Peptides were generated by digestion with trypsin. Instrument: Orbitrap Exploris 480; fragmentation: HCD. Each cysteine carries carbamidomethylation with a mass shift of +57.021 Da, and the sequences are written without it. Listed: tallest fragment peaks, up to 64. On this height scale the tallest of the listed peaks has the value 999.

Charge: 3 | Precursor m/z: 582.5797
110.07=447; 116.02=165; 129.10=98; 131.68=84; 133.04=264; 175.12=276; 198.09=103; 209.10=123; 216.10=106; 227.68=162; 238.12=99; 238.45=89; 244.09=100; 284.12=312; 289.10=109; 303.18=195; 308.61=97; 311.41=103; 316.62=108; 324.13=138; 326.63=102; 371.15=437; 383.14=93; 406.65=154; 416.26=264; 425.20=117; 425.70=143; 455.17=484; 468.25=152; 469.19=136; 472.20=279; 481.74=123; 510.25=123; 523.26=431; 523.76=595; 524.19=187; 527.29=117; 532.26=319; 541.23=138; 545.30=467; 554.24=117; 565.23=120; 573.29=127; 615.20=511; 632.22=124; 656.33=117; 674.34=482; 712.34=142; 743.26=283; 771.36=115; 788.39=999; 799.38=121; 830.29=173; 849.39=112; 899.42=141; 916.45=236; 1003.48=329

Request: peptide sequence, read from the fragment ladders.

With m/z 582.5797 and charge 3+, the precursor has a neutral mass of 1744.717 Da.

The y series goes from the C-terminus, and its starting value is water plus a proton (19.018):
y1 175.12: +156.10 = R
y2 303.18: +128.06 = Q
y3 416.26: +113.08 = L/I
y4 545.30: +129.04 = E
y5 674.34: +129.04 = E
y6 788.39: +114.05 = N
y7 916.45: +128.06 = Q
y8 1003.48: +87.03 = S
From the last y ion to the intact peptide (MH+): 742.24 = an unassigned stretch

For the b series, read from the N-terminus and start from a proton (1.007):
b2 209.10: +208.09 = a mass that would fit A + H
b3 324.13: +115.03 = D
b4 455.17: +131.04 = M
b5 615.20: +160.03 = C(+57.02)
b6 743.26: +128.06 = Q
b7 830.29: +87.03 = S

That gives (208.09 Da)DMCQSQNEELQR; these steps do not settle the rest. L is written for L/I.

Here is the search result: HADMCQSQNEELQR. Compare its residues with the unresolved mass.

208.09 = HA (calculated 208.096)
Whole peptide: calculated 1744.726 Da, measured 1744.717.

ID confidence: 0.99
Peak identities:
  110.07 imm H
  133.04 imm C(cam)
  175.12 y1
  198.09 int QS-H2O
  209.10 b2
  216.10 int QS
  244.09 int NE
  289.10 int CQ
  303.18 y2
  324.13 b3
  406.65 b7-H2O^2
  416.26 y3
  455.17 b4
  527.29 y4-H2O
  545.30 y4
  615.20 b5
  656.33 y5-H2O
  674.34 y5
  743.26 b6
  771.36 y6-NH3
  788.39 y6
  830.29 b7
  899.42 y7-NH3
  916.45 y7
  1003.48 y8